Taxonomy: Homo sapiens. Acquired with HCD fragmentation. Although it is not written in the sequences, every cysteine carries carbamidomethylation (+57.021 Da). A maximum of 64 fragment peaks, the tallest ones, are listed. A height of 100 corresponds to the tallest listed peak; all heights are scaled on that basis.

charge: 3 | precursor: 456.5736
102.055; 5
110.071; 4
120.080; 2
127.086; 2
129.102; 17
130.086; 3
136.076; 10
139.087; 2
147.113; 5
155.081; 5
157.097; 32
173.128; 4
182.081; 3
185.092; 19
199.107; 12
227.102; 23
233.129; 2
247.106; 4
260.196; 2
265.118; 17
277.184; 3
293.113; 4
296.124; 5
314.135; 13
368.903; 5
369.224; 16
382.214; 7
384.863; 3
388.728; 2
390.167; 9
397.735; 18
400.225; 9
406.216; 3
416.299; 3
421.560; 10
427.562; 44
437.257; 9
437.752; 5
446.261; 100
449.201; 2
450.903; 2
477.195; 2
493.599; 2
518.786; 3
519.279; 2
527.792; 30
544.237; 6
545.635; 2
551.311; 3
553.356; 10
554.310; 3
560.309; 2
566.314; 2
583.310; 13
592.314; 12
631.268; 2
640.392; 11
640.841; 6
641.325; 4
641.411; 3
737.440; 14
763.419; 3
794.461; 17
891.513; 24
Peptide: SPEYPGPSHRIK [0.99]
Formula: C61H94N18O18
Precursor mass error: -0.3 ppm
Intensity explained: 88%
Bond coverage: 11 of 11
Source protein: Septin-7 (SEPTIN7, Q16181)
Position in protein: 77-88
Neutral mass: 1366.699 Da
Assignments:
mz,ion
147.11,y1
260.20,y2
416.30,y3
553.36,y4
277.18,y4 2+
640.39,y5
737.44,y6
369.22,y6 2+
794.46,y7
397.74,y7 2+
891.51,y8
446.26,y8 2+
527.79,y9 2+
592.31,y10 2+
640.84,y11 2+
427.56,y11 3+
185.09,b2
314.14,b3
477.20,b4
631.27,b6
129.10,y1-H2O
130.09,y1-NH3
388.73,y7-H2O 2+
437.26,y8-H2O 2+
437.75,y8-NH3 2+
518.79,y9-H2O 2+
519.28,y9-NH3 2+
583.31,y10-H2O 2+
296.12,b3-H2O
157.10,a2
449.20,a4
450.90,precursor-NH3 3+
127.09,internal PG-CO
155.08,internal PG
199.11,internal PE-CO
227.10,internal PE
265.12,internal EY-CO
293.11,internal EY
390.17,internal PEY
544.24,internal PEYPG
102.06,E immonium
110.07,H immonium
136.08,Y immonium